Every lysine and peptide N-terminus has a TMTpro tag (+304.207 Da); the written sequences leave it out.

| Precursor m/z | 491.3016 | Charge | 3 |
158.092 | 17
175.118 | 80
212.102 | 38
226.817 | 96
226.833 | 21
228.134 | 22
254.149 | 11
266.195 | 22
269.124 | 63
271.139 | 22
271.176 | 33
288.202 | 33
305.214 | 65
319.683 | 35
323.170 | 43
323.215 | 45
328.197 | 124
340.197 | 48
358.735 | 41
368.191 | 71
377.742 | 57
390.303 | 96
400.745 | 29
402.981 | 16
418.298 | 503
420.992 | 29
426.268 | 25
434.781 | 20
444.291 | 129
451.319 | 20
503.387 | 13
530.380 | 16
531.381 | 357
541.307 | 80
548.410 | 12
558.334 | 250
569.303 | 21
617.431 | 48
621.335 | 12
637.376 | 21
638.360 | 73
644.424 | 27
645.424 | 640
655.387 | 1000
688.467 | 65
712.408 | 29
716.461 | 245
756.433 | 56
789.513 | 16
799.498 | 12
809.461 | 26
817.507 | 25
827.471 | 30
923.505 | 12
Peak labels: 175.118: y1, 288.202: y2, 444.291: y4, 558.334: y5, 655.387: y6, 328.197: y6^2+, 756.433: y7, 827.471: y8, 418.298: b1, 531.381: b2, 645.424: b3, 716.461: b4, 817.507: b5, 158.092: y1-NH3, 271.176: y2-NH3, 541.307: y5-NH3, 638.360: y6-NH3, 319.683: y6-NH3^2+, 809.461: y8-H2O, 923.505: y9-H2O, 799.498: b5-H2O, 390.303: a1, 503.387: a2, 617.431: a3, 688.467: a4, 789.513: a5, 212.102: internal PN, 228.134: internal LN, 269.124: internal PNG, 271.139: internal NGV, 368.191: internal PNGV, 305.214: intact tag
Proposed peptides:
- LLNATPNGVIR 0.99
Formula: C59[13C]7H115N17[15N]2O18 | Error: -0.9 ppm | Explained intensity: 87% | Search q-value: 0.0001 | Order taken from the database: G8-V9

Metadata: Digestion protease: trypsin. The measurements were made on Orbitrap Fusion Lumos.